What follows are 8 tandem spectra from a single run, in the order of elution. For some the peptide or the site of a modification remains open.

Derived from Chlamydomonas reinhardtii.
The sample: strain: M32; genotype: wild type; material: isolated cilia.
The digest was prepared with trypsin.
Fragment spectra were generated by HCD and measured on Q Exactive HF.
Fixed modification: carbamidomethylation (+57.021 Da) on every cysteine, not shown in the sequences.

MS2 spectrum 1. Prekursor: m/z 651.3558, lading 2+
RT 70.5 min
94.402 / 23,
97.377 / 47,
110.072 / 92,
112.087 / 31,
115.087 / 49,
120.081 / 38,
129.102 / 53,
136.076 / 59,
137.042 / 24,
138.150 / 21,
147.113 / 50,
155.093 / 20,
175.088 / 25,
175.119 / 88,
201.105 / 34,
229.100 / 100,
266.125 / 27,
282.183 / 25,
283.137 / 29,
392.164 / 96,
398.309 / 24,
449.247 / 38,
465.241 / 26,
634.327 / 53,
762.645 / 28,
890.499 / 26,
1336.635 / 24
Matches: unassigned
Measured neutral mass: 1300.697 Da

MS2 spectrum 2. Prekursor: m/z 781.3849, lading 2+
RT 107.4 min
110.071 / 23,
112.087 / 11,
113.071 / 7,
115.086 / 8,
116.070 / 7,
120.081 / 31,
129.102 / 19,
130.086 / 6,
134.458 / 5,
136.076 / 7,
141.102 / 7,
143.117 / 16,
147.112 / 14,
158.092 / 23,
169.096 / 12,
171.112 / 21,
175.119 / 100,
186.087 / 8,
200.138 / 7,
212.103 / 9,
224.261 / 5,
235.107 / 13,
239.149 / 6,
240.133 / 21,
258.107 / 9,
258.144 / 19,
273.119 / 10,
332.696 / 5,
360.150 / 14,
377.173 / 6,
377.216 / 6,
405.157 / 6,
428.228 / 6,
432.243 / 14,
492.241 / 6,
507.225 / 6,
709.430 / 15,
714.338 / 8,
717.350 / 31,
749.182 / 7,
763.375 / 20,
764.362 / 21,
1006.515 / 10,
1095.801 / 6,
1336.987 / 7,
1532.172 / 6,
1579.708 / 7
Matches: no confident match
Measured neutral mass: 1560.755 Da

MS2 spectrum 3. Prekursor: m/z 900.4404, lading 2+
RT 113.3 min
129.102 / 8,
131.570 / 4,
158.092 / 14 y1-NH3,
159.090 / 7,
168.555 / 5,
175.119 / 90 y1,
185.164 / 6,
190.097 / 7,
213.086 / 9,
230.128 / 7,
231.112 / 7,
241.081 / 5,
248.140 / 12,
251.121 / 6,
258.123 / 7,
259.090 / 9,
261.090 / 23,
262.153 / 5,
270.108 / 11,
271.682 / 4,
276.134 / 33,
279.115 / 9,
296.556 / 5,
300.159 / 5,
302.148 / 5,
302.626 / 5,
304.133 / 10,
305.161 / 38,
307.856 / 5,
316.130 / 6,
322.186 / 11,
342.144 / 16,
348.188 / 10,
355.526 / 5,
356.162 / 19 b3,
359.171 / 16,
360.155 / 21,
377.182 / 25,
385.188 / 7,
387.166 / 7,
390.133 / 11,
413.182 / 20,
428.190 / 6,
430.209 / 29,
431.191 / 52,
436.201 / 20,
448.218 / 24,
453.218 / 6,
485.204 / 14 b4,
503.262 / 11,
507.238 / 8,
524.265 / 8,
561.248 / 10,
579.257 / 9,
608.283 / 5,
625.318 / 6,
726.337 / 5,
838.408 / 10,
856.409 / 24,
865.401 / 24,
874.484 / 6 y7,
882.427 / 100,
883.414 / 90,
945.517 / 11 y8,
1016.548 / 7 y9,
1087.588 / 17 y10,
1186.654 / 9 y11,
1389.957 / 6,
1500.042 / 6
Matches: {"(pyro)-QLMEEVAAANSEQIKR": 0.85, "anything else": 0.15}
Organism: Chlamydomonas reinhardtii
Measured neutral mass: 1798.866 Da
Order taken from the database: Q1-M3, N10-K15

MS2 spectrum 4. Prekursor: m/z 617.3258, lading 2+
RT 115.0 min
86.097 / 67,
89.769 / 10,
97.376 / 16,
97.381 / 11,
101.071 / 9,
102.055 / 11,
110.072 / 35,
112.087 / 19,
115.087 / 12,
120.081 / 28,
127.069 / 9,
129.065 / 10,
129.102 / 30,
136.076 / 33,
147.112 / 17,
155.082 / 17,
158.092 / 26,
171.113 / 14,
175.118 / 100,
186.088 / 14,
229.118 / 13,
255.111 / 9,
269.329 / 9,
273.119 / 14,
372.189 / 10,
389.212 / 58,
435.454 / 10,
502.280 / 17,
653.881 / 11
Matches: no reliable match
Measured neutral mass: 1232.637 Da

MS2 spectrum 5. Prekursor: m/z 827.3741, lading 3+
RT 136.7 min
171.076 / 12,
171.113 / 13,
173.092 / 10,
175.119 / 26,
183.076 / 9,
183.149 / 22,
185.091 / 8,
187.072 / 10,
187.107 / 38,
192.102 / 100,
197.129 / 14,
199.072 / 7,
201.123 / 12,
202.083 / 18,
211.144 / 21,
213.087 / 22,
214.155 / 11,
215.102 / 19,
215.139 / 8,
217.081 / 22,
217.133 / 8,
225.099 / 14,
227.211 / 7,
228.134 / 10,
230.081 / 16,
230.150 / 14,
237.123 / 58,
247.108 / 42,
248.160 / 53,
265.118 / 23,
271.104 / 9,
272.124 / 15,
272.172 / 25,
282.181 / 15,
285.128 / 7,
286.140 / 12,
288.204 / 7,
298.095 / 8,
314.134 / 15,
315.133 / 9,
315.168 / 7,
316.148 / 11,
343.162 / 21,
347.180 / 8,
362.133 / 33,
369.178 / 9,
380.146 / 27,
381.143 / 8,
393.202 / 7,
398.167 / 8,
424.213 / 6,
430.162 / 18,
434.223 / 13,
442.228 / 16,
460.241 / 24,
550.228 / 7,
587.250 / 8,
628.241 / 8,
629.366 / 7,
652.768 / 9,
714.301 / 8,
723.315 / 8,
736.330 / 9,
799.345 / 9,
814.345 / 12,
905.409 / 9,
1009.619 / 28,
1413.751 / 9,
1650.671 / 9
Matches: unidentified
Measured neutral mass: 2479.100 Da

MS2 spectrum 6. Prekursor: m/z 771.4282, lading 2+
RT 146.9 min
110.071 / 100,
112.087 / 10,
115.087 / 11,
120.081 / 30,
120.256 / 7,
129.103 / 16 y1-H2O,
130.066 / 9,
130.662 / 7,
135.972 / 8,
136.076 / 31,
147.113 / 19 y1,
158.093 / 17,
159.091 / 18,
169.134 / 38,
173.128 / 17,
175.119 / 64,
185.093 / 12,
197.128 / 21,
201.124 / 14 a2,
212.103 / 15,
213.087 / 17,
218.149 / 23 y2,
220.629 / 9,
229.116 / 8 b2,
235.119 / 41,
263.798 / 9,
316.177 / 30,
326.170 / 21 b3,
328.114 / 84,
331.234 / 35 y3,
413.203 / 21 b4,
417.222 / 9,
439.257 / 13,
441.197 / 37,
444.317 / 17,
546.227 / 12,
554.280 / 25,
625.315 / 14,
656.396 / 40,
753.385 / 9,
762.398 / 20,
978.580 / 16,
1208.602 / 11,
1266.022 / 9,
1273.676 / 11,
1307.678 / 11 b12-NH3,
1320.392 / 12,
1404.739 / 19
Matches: {"EVPSVLKAEEEIAK": 0.60, "anything else": 0.40}
Measured neutral mass: 1540.842 Da

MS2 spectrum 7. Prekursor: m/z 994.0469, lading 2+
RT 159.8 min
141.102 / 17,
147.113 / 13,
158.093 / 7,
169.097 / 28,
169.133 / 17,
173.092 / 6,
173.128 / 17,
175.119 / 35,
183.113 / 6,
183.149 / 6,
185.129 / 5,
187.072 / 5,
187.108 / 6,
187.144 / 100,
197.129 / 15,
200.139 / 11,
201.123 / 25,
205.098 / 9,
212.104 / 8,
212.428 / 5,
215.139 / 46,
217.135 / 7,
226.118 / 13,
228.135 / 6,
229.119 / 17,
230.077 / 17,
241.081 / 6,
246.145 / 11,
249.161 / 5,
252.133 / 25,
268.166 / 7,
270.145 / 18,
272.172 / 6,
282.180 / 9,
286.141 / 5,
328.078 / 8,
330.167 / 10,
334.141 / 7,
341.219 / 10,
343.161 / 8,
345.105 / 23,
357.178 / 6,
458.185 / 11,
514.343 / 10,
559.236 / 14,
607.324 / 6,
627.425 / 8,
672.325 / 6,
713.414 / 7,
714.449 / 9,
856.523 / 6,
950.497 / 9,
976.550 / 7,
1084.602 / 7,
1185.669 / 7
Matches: unidentified
Measured neutral mass: 1986.079 Da

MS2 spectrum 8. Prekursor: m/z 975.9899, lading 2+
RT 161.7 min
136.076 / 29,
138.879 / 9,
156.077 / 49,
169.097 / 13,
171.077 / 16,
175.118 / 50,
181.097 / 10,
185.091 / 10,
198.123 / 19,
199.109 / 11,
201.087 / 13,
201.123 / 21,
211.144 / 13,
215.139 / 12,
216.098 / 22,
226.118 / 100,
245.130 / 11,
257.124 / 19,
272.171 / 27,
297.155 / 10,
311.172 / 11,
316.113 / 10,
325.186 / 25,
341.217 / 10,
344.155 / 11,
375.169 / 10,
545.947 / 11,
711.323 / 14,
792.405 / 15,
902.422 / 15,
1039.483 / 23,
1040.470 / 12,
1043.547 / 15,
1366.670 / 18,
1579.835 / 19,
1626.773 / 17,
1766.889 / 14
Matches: no confident match
Measured neutral mass: 1949.965 Da